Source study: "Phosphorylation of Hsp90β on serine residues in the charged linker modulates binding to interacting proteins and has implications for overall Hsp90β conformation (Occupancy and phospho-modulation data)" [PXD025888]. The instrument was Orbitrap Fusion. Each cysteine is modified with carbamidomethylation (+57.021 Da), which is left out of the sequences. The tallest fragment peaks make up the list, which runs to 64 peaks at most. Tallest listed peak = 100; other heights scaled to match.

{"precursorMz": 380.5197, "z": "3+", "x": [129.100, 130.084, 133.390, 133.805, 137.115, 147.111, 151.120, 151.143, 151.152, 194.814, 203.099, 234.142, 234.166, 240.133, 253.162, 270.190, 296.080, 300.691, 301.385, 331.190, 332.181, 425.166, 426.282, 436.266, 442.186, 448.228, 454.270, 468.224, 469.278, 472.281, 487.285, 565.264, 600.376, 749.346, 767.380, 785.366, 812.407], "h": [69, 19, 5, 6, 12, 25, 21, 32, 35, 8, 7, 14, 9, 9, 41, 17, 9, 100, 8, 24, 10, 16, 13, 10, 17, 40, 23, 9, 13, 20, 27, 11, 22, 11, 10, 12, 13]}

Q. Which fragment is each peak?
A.
129.100: y1-18
130.084: y1-17
147.111: y1
234.142: y2
240.133: b2-18
270.190: int IR
300.691: y5^2
331.190: y3
442.186: b4-98
448.228: b8-98^2
454.270: int IRPS
469.278: y4-18
487.285: y4
600.376: y5

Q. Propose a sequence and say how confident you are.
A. KES(ph)DIRPSK
Confidence: almost certain

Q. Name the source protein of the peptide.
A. [F-actin]-monooxygenase MICAL2 (MICAL2, O94851), residues 513 to 521.

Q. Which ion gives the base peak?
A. m/z 300.691, ion y5^2, the last 5 residues (IRPSK), charge 2+.

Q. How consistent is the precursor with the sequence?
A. Referenced to the computed m/z of 380.5201, the error is -0.9 ppm.

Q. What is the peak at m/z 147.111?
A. The annotation at m/z 147.111 is y1, which stands for the last residue (K), charge 1+.